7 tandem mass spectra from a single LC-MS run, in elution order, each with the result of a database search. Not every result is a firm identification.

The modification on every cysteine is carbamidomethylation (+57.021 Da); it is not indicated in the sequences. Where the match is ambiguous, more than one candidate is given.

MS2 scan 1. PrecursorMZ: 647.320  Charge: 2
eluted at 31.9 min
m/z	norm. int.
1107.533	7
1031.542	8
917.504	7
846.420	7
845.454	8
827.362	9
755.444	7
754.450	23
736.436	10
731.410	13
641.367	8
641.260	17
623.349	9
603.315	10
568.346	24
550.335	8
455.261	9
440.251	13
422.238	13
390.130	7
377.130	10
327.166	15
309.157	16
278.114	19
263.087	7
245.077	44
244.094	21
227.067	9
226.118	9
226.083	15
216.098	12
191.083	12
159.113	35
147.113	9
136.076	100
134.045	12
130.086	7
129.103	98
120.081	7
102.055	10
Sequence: SVKPAGTIYNED
Estimated confidence: near certain, 99%
Formula: C56H88N14O21; Protein match: Electron transfer flavoprotein small subunit (etfB3, Q18AQ6); Cleavage: one end was not made by the enzyme
Matched peaks: {"Imm-E": 102.06, "y1": 134.05, "Imm-Y": 136.08, "a2": 159.11, "int. NE-CO": 216.10, "int. NE-H2O": 226.08, "int. PAG": 226.12, "int. NE": 244.09, "y2-H2O": 245.08, "y2": 263.09, "int. YN": 278.11, "int. PAGT": 327.17, "y3": 377.13, "int. PAGTI": 440.25, "int. PAGTIY": 603.32, "b7-H2O": 623.35, "b7": 641.37, "b8-H2O": 736.44, "b8": 754.45, "b9": 917.50, "b10": 1031.54, "y10": 1107.53}

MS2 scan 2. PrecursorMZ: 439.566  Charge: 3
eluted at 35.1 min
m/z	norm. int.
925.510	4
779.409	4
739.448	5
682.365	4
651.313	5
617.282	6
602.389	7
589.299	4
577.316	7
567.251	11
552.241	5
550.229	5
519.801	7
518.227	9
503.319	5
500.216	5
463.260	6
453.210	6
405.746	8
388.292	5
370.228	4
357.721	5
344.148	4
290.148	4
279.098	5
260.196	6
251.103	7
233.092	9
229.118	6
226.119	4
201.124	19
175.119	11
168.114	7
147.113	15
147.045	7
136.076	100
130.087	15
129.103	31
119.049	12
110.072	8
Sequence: YDLDAHVDKIK
Estimated confidence: near certain, 99%
Formula: C59H93N15O19; Protein match: Aminotransferase (CD630_36640, Q181R8); Cleavage: one end was not made by the enzyme
Matched peaks: {"Imm-H": 110.07, "y1-H2O": 129.10, "y1-NH3": 130.09, "Imm-Y": 136.08, "y1": 147.11, "int. DL-CO": 201.12, "int. DL": 229.12, "a2": 251.10, "y2": 260.20, "b2": 279.10, "int. DLD": 344.15, "y6 2+": 370.23, "y3": 388.29, "y7 2+": 405.75, "y8 2+": 463.26, "y4": 503.32, "y9 2+": 519.80, "y10 2+": 577.32, "y5": 602.39, "y6": 739.45, "y8": 925.51}

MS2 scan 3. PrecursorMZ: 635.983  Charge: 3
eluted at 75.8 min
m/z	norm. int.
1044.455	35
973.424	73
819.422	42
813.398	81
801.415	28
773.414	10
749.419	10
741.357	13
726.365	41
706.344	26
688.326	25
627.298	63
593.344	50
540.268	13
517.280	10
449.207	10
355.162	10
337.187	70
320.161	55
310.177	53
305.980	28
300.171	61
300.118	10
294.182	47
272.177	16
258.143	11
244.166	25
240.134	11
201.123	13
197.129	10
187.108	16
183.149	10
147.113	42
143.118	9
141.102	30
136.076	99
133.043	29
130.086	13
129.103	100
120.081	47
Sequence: EKDLYGIICSVSTEYK picked at isotope +1
Estimated confidence: near certain, 99%
Formula: C84H133N19O29S; Protein match: Exported protein (CD630_13540, Q18BM0)
Matched peaks: {"y1-H2O": 129.10, "y1-NH3": 130.09, "Imm-C(cam)": 133.04, "Imm-Y": 136.08, "y1": 147.11, "int. SV": 187.11, "b2-H2O": 240.13, "b2": 258.14, "y2": 310.18, "b3-H2O": 355.16, "y4": 540.27, "y5": 627.30, "b6-H2O": 688.33, "b6": 706.34, "y6": 726.37, "b7-H2O": 801.42, "y7": 813.40, "b7": 819.42, "y8": 973.42}

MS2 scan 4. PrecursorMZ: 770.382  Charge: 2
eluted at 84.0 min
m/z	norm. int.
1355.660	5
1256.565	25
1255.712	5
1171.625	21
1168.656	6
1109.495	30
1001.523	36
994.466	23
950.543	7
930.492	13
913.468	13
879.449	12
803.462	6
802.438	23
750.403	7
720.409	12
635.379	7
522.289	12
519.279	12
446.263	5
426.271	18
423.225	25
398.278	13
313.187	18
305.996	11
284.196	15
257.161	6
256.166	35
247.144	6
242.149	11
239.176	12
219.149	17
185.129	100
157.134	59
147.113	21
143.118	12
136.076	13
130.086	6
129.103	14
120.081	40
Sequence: IAVFDN(+0.98)EDLVFEK
Estimated confidence: near certain, 99%
Formula: C71H106N14O24; Protein match: Probable butyrate kinase (buk, Q18CK3)
Matched peaks: {"Imm-F": 120.08, "y1-H2O": 129.10, "y1-NH3": 130.09, "y1": 147.11, "a2": 157.13, "b2": 185.13, "int. VF-CO": 219.15, "int. VF": 247.14, "b3": 284.20, "y3": 423.23, "y4": 522.29, "y5": 635.38, "y6": 750.40, "y7": 879.45, "y8": 994.47, "y9": 1109.50, "y10": 1256.57, "y11": 1355.66}

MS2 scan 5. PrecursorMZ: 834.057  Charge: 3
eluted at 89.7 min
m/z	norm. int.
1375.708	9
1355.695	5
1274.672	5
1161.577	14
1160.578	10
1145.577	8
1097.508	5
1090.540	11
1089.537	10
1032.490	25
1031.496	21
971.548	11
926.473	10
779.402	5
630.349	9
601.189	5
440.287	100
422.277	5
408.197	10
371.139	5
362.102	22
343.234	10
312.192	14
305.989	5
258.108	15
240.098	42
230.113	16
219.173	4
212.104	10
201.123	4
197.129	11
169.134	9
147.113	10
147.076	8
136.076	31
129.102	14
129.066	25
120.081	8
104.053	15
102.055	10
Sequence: EQMDDITQYTLAYFHSDPPVK picked at isotope +2
Estimated confidence: very likely, 90%
Formula: C112H164N26O37S; Protein match: 4-aminobutyrate aminotransferase (gabT, Q185U6)
Matched peaks: {"a1": 102.06, "Imm-M": 104.05, "Imm-F": 120.08, "y1-H2O": 129.10, "Imm-Y": 136.08, "y1": 147.11, "int. PV-CO": 169.13, "int. PV": 197.13, "a2": 230.11, "b2-H2O": 240.10, "b2": 258.11, "y3": 343.23, "int. MDD": 362.10, "b3-H2O": 371.14, "y4-H2O": 422.28, "y4": 440.29, "b5-H2O": 601.19, "y7": 779.40, "y8": 926.47, "y9": 1089.54, "y9 M+1": 1090.54, "y10": 1160.58, "y10 M+1": 1161.58}

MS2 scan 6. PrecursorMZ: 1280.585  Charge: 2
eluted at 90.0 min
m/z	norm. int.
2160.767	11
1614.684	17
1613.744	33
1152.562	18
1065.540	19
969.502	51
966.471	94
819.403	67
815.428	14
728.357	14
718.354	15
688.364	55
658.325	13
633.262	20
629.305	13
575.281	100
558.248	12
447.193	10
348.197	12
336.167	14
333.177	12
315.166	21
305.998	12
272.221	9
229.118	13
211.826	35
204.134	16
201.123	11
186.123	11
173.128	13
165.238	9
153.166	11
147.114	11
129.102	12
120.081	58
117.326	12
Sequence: SLFGGGQADIDCDASVFMLNQEGK picked at isotope +1
Estimated confidence: near certain, 99%
Formula: C108H167N29O39S2; Protein match: Tellurium resistance protein terD2 (terD2, Q186J0)
Matched peaks: {"Imm-F": 120.08, "y1-H2O": 129.10, "y1": 147.11, "a2": 173.13, "y2-H2O": 186.12, "b2": 201.12, "y2": 204.13, "int. DI": 229.12, "y3-H2O": 315.17, "y3": 333.18, "b3": 348.20, "y5-NH3": 558.25, "y5": 575.28, "b7-H2O": 629.31, "y6": 688.36, "b8": 718.35, "y7": 819.40, "y8": 966.47, "y9": 1065.54, "y10": 1152.56}

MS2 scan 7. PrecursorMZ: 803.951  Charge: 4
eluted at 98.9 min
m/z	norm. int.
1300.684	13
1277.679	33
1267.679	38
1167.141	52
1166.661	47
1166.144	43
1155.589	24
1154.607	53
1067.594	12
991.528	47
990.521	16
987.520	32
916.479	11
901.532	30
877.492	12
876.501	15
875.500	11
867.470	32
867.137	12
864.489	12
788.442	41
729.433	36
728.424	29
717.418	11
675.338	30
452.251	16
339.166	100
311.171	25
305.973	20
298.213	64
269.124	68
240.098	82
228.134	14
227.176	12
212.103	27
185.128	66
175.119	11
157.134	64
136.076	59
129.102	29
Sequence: AIILSNPGNPTGAIYTKEELNILAEIAKEK picked at isotope +2
Estimated confidence: toss-up, 55%
Alternative assignments: something unlisted - toss-up, 45%
Matched peaks: {"y1-H2O": 129.10, "Imm-Y": 136.08, "a2": 157.13, "b2": 185.13, "int. NPG": 269.12, "b3": 298.21, "y6": 717.42, "y7": 788.44, "y24 3+": 867.14, "y24 3+ M+1": 867.47, "y8": 901.53, "y21 2+": 1166.14}

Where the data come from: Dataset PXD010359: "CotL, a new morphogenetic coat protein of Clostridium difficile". The biological source of the sample is Clostridioides difficile 630. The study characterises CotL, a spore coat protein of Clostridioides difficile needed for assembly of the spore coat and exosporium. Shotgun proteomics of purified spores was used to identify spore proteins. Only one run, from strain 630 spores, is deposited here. Conditions of this sample: strain: 630; material: spores; extract: total spore proteins, urea 8 M. The protein sample was treated with trypsin for digestion. Instrument: Q Exactive HF (fragmentation by HCD).